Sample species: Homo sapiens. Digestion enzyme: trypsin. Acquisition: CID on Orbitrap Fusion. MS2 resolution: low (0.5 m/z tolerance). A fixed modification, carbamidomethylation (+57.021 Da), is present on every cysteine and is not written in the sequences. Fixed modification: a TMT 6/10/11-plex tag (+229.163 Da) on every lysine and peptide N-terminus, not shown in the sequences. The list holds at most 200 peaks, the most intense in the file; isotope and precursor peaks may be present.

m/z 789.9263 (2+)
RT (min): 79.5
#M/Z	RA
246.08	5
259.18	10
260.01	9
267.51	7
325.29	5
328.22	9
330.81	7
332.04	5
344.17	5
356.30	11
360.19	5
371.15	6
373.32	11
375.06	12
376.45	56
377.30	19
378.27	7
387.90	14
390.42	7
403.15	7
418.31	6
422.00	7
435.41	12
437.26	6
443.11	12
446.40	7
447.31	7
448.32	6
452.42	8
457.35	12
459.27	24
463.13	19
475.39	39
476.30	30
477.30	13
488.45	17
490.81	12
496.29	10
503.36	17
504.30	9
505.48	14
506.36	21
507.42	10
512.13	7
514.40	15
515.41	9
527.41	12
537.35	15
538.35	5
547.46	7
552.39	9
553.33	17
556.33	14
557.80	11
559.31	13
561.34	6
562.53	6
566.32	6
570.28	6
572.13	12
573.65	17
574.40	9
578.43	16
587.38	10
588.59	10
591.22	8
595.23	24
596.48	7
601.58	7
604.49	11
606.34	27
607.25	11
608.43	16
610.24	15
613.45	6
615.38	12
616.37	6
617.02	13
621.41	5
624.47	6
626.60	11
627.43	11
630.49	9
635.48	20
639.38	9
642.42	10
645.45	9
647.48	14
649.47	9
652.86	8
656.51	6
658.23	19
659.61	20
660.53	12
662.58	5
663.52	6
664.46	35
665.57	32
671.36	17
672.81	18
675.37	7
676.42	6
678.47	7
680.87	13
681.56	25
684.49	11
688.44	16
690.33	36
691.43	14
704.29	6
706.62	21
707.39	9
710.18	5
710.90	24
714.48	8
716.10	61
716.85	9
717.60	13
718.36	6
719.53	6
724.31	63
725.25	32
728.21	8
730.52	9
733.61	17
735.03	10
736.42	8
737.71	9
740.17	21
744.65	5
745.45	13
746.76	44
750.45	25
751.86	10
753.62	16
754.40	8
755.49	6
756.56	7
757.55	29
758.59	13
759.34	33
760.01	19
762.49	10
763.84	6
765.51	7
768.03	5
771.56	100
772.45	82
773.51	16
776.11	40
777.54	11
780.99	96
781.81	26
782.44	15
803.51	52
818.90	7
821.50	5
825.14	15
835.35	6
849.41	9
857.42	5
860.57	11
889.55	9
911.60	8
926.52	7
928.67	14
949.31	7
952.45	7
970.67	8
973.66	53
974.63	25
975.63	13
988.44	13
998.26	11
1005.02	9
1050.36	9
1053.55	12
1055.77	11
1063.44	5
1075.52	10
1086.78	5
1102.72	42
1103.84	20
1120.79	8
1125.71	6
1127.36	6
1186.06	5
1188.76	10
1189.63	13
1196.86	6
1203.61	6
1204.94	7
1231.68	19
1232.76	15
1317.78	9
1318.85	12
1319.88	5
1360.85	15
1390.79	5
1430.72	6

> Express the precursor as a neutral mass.
Take the m/z, subtract 1.00728, multiply what remains by 2, and you get 1577.838 Da.

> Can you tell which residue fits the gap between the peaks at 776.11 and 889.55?
A gap of 113.44 fits leucine or isoleucine (L/I), residue mass 113.08.

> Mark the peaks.
  606.34 y5
  776.11 y7
  889.55 y8
  988.44 y9
  591.22 b3
  690.33 b4
  803.51 b5
  860.57 b6
  973.66 b7
  1102.72 b8
  1231.68 b9
  1360.85 b10
  662.58 a4
  780.99 prec-H2O^2
  607.25 y5 13C
  691.43 b4 13C
  974.63 b7 13C
  1103.84 b8 13C
  1232.76 b9 13C

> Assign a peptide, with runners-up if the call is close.
1. FVDVLGLEEESL [0.99]